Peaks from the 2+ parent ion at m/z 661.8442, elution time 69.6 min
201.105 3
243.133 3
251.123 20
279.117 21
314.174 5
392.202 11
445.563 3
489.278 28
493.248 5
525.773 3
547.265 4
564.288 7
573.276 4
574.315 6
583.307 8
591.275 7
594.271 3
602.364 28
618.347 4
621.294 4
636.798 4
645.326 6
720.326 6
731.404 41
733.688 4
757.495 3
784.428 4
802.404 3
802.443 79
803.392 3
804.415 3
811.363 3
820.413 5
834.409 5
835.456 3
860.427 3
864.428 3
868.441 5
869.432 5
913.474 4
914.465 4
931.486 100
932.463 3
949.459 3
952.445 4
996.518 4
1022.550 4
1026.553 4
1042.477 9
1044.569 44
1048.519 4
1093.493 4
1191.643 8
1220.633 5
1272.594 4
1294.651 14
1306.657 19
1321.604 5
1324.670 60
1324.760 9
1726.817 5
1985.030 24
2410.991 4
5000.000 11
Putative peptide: MFIEAELSNLR (secure)
Mods: none
Formula: C58H95N15O18S
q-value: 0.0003
Observed mass: 1321.674 Da
Residues whose order the peaks leave open: S8-R11
Peak labels: 243.133 is int. IE, 251.123 is a2, 279.117 is b2, 314.174 is int. IEA, 392.202 is b3, 489.278 is y4, 602.364 is y5, 731.404 is y6, 784.428 is y7-18, 802.443 is y7, 834.409 is b7, 913.474 is y8-18, 914.465 is y8-17, 931.486 is y8, 1026.553 is y9-18, 1044.569 is y9, 1191.643 is y10

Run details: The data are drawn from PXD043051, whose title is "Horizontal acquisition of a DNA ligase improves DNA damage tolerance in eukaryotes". The sample was prepared from Adineta vaga. The sample: material: whole animal soluble protein extract. Proteolysis was carried out with trypsin. The mass spectrometer used for acquisition was timsTOF Pro.